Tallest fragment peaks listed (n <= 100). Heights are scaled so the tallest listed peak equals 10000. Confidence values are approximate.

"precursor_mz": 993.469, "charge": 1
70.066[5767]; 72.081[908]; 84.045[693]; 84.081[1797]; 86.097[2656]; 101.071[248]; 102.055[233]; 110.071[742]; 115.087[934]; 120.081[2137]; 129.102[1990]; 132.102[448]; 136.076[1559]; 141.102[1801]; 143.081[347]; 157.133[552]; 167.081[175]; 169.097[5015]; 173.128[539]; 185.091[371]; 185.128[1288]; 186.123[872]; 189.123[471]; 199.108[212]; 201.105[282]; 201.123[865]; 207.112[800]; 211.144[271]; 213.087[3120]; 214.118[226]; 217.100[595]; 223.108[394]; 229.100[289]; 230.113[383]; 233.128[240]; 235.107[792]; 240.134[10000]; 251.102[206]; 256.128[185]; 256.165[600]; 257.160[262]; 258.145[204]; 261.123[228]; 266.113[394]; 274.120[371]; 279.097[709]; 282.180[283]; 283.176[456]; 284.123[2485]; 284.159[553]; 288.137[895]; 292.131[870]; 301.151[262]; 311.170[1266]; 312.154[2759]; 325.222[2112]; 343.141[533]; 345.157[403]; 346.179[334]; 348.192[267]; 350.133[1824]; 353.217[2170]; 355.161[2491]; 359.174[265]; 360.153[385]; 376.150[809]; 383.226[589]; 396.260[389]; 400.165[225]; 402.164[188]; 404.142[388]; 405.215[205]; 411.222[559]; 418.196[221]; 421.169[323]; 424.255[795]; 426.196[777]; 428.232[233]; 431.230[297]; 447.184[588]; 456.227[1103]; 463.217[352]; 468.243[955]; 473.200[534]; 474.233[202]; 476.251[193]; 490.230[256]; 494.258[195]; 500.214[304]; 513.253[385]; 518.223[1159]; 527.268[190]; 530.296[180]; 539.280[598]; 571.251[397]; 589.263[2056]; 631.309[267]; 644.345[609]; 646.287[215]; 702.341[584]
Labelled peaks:
132.10,y1
189.12,y2
292.13,y3
405.22,y4
476.25,y5
644.35,y7
235.11,b2
350.13,b3
447.18,b4
518.22,b5
589.26,b6
702.34,b7
274.12,y3-H2O
500.21,b5-H2O
571.25,b6-H2O
207.11,a2
490.23,a5
240.13,internal-PAA
256.17,internal-AAL
284.12,internal-DPA
288.14,internal-ALC
345.16,internal-ALCG
353.22,internal-PAAL
355.16,internal-DPAA
359.17,internal-AALC
376.15,internal-YDP
456.23,internal-PAALC
70.07,Imm-P
86.10,Imm-L/I
136.08,Imm-Y
What it could be:
- AYDPAALCGL (0.99)
Matched intensity: 47%
Backbone bonds with an ion: 8 of 9
Protein match: E3 ubiquitin-protein ligase UBR3 (UBR3, Q6ZT12)
Protein positions: 113-122
Observed mass: 992.462 Da
Stretches of unproven order: A1-Y2

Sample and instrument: The sample was taken from Homo sapiens. HLA class I complexes immunoprecipitated from cells with W6/32 antibody; bound peptides eluted and analysed by LC-MS/MS on a Q Exactive. The analysis was done without digesting the sample with a protease. Recorded on Q Exactive.